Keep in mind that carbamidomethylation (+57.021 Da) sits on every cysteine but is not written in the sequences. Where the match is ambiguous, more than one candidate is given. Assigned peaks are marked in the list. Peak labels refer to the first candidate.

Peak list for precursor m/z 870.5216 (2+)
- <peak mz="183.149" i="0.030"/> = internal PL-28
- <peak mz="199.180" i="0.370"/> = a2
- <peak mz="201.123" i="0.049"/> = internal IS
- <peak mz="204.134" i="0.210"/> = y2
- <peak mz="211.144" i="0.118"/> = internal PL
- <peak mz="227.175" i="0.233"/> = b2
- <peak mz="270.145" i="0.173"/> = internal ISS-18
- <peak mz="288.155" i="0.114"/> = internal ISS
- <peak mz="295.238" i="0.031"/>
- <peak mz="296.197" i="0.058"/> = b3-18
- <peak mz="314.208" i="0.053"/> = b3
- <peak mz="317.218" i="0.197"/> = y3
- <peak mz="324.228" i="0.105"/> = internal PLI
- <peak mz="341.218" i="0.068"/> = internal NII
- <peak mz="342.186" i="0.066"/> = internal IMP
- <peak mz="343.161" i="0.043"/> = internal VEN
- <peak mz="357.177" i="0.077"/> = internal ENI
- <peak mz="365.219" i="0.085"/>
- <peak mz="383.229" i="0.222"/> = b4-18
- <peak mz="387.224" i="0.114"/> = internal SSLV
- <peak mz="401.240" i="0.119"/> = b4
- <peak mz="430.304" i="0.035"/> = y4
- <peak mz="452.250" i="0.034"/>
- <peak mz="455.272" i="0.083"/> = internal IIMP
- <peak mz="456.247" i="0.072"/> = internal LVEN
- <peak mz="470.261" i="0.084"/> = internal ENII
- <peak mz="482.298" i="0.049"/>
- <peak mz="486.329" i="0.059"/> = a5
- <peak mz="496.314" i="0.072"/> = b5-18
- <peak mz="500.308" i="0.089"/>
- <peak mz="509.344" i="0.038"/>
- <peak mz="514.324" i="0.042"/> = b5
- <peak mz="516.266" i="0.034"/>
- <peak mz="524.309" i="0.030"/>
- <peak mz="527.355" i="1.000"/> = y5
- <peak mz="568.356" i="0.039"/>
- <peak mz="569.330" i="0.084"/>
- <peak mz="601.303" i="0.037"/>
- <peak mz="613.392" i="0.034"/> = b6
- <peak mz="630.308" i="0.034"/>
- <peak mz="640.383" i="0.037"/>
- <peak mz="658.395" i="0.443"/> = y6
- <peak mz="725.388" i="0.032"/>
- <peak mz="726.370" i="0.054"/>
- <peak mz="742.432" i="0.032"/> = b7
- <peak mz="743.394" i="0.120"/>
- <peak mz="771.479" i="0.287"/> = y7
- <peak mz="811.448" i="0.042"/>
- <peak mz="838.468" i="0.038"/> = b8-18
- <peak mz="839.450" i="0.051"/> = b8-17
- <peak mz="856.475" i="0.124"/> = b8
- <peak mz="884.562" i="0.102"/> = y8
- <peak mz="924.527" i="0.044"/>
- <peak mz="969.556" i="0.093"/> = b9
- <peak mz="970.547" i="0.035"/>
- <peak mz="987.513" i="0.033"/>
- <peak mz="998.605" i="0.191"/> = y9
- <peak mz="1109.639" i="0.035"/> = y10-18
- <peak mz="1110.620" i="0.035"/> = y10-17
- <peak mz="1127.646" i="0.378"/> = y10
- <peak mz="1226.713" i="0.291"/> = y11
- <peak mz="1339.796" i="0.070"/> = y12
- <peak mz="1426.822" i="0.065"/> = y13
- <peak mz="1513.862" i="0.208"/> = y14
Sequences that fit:
  IISSLVENIIMPLIGK [0.99]
Molecular formula: C80H142N18O22S; Error: +1.1 ppm; Explained intensity: 87%; Bonds covered: 13 of 15; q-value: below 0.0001; Protein match: Large-conductance mechanosensitive channel (mscL, P68803); Position in protein: 30-45; Taxon: Staphylococcus aureus; Measured neutral mass: 1739.029 Da; Order not shown by the fragments: G15-K16

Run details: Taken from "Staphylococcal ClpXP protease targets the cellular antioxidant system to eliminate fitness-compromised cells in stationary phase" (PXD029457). Sample from Staphylococcus aureus. The peptides come from proteins digested with trypsin. Spectra were acquired on Orbitrap Fusion Lumos.